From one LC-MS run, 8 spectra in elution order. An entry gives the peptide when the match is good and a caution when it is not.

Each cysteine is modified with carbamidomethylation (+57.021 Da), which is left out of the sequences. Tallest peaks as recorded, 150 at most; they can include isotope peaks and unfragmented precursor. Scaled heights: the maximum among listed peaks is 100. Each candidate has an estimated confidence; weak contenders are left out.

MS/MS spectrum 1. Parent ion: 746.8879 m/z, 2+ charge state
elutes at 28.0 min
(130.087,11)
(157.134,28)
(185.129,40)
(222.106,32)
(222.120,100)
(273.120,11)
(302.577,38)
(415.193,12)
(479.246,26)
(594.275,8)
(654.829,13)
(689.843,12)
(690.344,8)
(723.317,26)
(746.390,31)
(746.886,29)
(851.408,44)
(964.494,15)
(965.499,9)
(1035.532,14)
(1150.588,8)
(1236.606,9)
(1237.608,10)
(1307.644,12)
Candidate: IAASNAIKEDGSSTK with an M+1 precursor (prob. 0.99)
Formula: C61H106N18O25
Bonds covered: 9 of 14
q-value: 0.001
Protein match: Glycosyltransferase (KK1_048851, A0A151UHU4)
Species: Cajanus cajan
Ion assignments: 479.25 [y(5)] | 594.28 [y(6)] | 723.32 [y(7)] | 851.41 [y(8)] | 964.49 [y(9)] | 1035.53 [y(10)] | 1236.61 [y(12)] | 1307.64 [y(13)] | 689.84 [y(14)++] | 185.13 [b(2)] | 130.09 [y(1)-NH3] | 157.13 [a(2)] | 746.39 [parent++] | 273.12 [internal ASN] | 690.34 [y(14)++ M+1] | 746.89 [parent++ M+1] | 965.50 [y(9) M+1] | 1237.61 [y(12) M+1]

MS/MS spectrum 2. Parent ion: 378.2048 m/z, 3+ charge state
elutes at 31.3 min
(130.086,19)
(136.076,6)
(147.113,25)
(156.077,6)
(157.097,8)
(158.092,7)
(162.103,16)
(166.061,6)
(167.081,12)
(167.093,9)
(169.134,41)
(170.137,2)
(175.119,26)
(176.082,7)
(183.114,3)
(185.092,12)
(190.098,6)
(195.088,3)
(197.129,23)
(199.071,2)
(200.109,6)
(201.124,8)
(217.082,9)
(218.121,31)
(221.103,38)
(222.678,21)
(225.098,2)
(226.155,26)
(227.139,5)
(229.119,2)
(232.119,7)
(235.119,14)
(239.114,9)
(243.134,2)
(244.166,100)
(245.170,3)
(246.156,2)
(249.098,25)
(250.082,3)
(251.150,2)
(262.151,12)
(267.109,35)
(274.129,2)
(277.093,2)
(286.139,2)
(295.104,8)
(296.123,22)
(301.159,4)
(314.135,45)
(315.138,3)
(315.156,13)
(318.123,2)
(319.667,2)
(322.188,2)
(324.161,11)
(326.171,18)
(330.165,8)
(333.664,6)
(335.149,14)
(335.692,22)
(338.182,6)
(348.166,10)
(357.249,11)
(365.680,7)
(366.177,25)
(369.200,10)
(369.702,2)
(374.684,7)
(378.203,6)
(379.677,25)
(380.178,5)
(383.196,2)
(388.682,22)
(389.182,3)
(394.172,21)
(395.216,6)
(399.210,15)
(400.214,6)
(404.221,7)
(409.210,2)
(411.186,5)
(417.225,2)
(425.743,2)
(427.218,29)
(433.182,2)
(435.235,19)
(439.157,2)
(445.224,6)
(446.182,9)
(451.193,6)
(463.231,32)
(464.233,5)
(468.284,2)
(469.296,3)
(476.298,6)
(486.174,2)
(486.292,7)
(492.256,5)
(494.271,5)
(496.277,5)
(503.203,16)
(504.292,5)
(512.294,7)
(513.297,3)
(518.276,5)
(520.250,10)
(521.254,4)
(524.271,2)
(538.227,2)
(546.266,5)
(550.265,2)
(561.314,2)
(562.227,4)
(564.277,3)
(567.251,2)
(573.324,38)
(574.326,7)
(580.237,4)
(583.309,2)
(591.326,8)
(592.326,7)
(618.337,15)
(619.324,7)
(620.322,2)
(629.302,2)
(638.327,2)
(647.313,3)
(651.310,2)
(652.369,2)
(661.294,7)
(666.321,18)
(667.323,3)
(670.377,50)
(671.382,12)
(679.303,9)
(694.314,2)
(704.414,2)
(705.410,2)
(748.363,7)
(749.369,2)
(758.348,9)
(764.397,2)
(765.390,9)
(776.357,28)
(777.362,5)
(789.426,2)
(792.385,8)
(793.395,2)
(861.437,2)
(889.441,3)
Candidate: PVEHPSELPK (prob. 0.99)
Formula: C51H81N13O16
Precursor error: +0.1 ppm
Bonds covered: 9 of 9
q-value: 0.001
Protein match: Glutamine synthetase (KK1_005408, A0A151U0G8)
Species: Cajanus cajan
Ion assignments: 147.11 [y(1)] | 244.17 [y(2)] | 357.25 [y(3)] | 486.29 [y(4)] | 573.32 [y(5)] | 670.38 [y(6)] | 335.69 [y(6)++] | 404.22 [y(7)++] | 518.28 [y(9)++] | 197.13 [b(2)] | 326.17 [b(3)] | 463.23 [b(4)] | 232.12 [b(4)++] | 647.31 [b(6)] | 324.16 [b(6)++] | 776.36 [b(7)] | 388.68 [b(7)++] | 889.44 [b(8)] | 445.22 [b(8)++] | 130.09 [y(1)-NH3] | 226.16 [y(2)-H2O] | 227.14 [y(2)-NH3] | 468.28 [y(4)-H2O] | 652.37 [y(6)-H2O] | 789.43 [y(7)-H2O] | 395.22 [y(7)-H2O++] | 629.30 [b(6)-H2O] | 315.16 [b(6)-H2O++] | 758.35 [b(7)-H2O] | 169.13 [a(2)] | 435.24 [a(4)] | 619.32 [a(6)] | 748.36 [a(7)] | 378.20 [parent+++] | 296.12 [internal PSE-H2O] | 314.14 [internal PSE] | 330.17 [internal SEL] | 348.17 [internal VEH-H2O] | 366.18 [internal VEH] | 427.22 [internal PSEL] | 451.19 [internal EHPS] | 524.27 [internal PSELP] | 170.14 [a(2) M+1] | 245.17 [y(2) M+1] | 315.14 [internal PSE M+1] | 389.18 [b(7)++ M+1] | 464.23 [b(4) M+1] | 574.33 [y(5) M+1] | 620.32 [a(6) M+1] | 671.38 [y(6) M+1] | 749.37 [a(7) M+1] | 777.36 [b(7) M+1]

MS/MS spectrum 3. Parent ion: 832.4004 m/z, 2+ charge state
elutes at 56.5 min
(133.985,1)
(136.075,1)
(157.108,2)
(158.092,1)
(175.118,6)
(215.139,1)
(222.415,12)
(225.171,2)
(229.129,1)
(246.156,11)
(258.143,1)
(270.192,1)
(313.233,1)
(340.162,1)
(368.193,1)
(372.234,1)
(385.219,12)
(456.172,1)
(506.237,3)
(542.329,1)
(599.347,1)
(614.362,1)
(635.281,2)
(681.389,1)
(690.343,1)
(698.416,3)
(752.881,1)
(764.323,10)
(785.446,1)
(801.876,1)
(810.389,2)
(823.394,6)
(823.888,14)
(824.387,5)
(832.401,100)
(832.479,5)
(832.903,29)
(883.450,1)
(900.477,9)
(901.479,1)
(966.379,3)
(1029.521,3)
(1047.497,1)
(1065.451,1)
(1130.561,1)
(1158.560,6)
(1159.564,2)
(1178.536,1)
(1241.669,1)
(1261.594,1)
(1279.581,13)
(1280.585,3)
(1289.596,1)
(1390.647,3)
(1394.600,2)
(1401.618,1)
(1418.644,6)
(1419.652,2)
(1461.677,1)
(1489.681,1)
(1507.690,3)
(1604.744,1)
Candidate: no confident match

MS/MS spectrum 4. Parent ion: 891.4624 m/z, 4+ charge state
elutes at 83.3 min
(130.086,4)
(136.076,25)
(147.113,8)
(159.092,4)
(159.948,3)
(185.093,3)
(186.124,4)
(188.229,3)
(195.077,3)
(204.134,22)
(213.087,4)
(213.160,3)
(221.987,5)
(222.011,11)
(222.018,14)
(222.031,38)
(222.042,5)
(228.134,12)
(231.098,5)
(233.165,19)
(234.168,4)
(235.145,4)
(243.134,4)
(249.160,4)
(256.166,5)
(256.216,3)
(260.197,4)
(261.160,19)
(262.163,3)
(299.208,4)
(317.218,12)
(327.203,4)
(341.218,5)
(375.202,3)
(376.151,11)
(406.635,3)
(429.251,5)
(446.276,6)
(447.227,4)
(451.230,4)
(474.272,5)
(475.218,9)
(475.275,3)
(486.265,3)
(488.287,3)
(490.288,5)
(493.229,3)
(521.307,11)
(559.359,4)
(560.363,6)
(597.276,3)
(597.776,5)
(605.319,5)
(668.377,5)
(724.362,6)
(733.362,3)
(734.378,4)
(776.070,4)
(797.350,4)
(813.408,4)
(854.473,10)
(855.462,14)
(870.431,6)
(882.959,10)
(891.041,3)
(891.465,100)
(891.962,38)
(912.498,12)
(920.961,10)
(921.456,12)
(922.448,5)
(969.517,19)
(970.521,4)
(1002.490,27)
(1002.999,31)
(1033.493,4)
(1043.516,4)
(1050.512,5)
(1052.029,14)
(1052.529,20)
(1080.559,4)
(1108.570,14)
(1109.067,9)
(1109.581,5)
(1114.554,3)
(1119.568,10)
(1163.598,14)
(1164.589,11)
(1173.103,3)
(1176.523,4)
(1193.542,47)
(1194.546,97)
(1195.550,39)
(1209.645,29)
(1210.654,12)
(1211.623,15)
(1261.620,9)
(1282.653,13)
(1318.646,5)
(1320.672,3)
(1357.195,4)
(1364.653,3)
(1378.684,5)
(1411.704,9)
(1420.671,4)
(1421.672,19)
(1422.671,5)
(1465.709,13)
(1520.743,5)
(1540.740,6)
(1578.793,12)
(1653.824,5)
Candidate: ETYVIDKNGVVQLVYNNQFQPEKHIDETLK with an M+1 precursor (prob. 0.90)
Formula: C160H249N41O51
Bonds covered: 14 of 29
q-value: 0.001
Protein match: Peroxiredoxin Q, chloroplastic (KK1_004085, A0A151SSQ1)
Species: Cajanus cajan
Ion assignments: 147.11 [y(1)] | 260.20 [y(2)] | 490.29 [y(4)] | 605.32 [y(5)] | 855.46 [y(7)] | 1209.65 [y(10)] | 920.96 [y(15)++] | 1002.49 [y(16)++] | 1052.03 [y(17)++] | 1108.57 [y(18)++] | 1357.20 [y(23)++] | 231.10 [b(2)] | 493.23 [b(4)] | 1119.57 [b(10)] | 130.09 [y(1)-NH3] | 1320.67 [y(11)-NH3] | 734.38 [y(12)-NH3++] | 1043.52 [y(17)-NH3++] | 1163.60 [y(19)-H2O++] | 213.09 [b(2)-H2O] | 376.15 [b(3)-H2O] | 475.22 [b(4)-H2O] | 256.17 [internal GVV] | 327.20 [internal VVQ] | 341.22 [internal VQL] | 136.08 [imm. Y] | 921.46 [y(15)++ M+1] | 1003.00 [y(16)++ M+1] | 1052.53 [y(17)++ M+1] | 1109.07 [y(18)++ M+1] | 1210.65 [y(10) M+1]

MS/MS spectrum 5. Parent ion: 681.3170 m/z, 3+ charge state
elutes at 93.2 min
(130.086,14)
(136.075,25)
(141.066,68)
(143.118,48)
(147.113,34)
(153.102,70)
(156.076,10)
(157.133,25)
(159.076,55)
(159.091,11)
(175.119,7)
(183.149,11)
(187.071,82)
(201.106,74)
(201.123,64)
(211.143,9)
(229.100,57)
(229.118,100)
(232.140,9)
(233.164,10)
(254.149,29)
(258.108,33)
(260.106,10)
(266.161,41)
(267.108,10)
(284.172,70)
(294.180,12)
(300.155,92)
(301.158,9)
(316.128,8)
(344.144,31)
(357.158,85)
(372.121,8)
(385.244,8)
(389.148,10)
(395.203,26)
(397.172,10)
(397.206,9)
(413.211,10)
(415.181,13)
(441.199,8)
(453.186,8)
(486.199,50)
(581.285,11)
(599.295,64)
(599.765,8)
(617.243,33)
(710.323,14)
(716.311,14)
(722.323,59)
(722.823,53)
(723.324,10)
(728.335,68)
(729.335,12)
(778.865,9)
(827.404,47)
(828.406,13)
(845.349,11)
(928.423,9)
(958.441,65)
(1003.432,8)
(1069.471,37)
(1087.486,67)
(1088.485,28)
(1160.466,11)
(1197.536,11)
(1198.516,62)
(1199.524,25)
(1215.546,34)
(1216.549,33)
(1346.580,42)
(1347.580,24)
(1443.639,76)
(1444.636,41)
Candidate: unassigned

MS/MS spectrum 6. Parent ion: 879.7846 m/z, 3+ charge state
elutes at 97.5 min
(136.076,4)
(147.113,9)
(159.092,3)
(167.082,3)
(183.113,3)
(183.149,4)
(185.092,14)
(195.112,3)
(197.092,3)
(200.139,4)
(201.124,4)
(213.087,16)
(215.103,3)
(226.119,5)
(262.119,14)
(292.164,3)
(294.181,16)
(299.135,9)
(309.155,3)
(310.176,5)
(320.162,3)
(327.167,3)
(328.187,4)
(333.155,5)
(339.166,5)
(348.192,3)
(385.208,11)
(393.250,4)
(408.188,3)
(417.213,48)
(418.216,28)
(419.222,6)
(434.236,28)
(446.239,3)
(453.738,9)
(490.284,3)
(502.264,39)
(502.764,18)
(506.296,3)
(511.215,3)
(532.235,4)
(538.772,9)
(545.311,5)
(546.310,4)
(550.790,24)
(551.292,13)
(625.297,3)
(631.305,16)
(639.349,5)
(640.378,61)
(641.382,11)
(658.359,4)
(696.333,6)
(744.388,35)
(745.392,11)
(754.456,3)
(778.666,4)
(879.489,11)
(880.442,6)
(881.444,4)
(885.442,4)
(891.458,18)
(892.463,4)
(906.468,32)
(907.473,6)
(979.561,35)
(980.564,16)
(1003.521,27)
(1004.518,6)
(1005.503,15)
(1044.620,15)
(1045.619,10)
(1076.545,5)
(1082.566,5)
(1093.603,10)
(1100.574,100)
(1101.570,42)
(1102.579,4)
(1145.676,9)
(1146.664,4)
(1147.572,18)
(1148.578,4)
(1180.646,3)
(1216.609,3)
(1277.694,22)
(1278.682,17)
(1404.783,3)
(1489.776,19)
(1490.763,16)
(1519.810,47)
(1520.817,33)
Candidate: KSSNDVLFNAAPDPSNPQTFLVFK with an M+1 precursor (prob. 0.99)
Formula: C120H182N30O37
Bonds covered: 16 of 23
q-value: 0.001
Ion assignments: 147.11 [y(1)] | 294.18 [y(2)] | 393.25 [y(3)] | 754.46 [y(6)] | 979.56 [y(8)] | 490.28 [y(8)++] | 1093.60 [y(9)] | 1180.65 [y(10)] | 1277.69 [y(11)] | 639.35 [y(11)++] | 1489.78 [y(13)] | 1003.52 [y(18)++] | 417.21 [b(4)] | 532.24 [b(5)] | 631.31 [b(6)] | 744.39 [b(7)] | 891.46 [b(8)] | 446.24 [b(8)++] | 1005.50 [b(9)] | 1076.55 [b(10)] | 538.77 [b(10)++] | 1147.57 [b(11)] | 299.14 [internal PSN] | 309.16 [internal PQT-H2O] | 327.17 [internal PQT] | 328.19 [internal DVL] | 333.16 [internal FNA] | 511.22 [internal PDPSN] | 625.30 [internal PSNPQT] | 418.22 [b(4) M+1] | 419.22 [b(4) M+2] | 745.39 [b(7) M+1] | 892.46 [b(8) M+1] | 980.56 [y(8) M+1] | 1148.58 [b(11) M+1]

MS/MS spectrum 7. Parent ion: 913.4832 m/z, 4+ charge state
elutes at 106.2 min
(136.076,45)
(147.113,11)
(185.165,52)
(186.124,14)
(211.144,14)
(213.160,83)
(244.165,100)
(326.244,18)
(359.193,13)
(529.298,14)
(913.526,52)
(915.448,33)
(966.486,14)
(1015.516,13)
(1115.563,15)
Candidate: VLLVGTDTSCYIGKPIVTNAVVYATVEEQGLDPK with an M+1 precursor (prob. 0.60)
Ion assignments: 147.11 [y(1)] | 244.17 [y(2)] | 359.19 [y(3)] | 529.30 [y(5)] | 915.45 [y(8)] | 1115.56 [y(10)] | 213.16 [b(2)] | 326.24 [b(3)] | 185.17 [a(2)] | 186.12 [internal GK] | 211.14 [internal PI] | 136.08 [imm. Y]

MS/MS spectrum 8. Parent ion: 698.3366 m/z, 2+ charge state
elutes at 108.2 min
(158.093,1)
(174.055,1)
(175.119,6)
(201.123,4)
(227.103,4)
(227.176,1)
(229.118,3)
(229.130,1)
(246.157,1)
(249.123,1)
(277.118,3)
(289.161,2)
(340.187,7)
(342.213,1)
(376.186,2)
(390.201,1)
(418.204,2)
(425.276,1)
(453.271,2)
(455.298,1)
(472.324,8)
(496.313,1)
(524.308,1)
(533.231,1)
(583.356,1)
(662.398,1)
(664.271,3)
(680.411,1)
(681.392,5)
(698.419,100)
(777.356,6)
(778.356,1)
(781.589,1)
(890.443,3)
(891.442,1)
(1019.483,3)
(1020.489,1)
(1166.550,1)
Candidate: DLFEILMDENR with an M+1 precursor (prob. 0.99)
Formula: C60H95N15O21S
Bonds covered: 9 of 10
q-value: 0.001
Protein match: Activator of 90 kDa heat shock protein ATPase isogeny 1 (KK1_009845, A0A151TU91)
Species: Cajanus cajan
Ion assignments: 175.12 [y(1)] | 289.16 [y(2)] | 418.20 [y(3)] | 533.23 [y(4)] | 664.27 [y(5)] | 777.36 [y(6)] | 890.44 [y(7)] | 1019.48 [y(8)] | 1166.55 [y(9)] | 229.12 [b(2)] | 376.19 [b(3)] | 158.09 [y(1)-NH3] | 201.12 [a(2)] | 227.18 [internal IL] | 249.12 [internal FE-CO] | 277.12 [internal FE] | 390.20 [internal LFE] | 778.36 [y(6) M+1] | 891.44 [y(7) M+1] | 1020.49 [y(8) M+1]

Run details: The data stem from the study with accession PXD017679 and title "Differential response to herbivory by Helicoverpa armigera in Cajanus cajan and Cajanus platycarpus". The sample analysed here came from Cajanus cajan. The sample: material: leaf. Peptides were produced with trypsin as the protease. Source instrument: Q Exactive HF.